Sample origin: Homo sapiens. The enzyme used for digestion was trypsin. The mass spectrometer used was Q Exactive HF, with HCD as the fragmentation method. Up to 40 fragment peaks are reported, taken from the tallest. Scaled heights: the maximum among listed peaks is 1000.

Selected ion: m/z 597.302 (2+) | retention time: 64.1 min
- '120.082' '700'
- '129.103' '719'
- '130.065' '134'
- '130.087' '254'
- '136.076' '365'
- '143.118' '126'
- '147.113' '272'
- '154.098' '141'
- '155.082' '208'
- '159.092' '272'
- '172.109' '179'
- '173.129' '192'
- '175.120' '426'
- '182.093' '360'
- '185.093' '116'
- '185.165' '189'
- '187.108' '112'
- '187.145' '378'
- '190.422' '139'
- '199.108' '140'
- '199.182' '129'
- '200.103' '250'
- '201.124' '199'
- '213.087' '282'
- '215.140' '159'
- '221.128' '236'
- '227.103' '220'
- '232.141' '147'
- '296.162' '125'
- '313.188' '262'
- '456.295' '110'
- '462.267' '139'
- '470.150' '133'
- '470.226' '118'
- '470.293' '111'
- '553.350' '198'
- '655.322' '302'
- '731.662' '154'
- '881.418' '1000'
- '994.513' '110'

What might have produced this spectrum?
QAIPEFFEGR (firm)

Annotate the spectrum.
F immonium = 120.082, a2 = 172.109, y1 = 175.120, b2-H2O = 182.093, b2 = 200.103, y2 = 232.141, b3-NH3 = 296.162, b3 = 313.188, y5 = 655.322, y7 = 881.418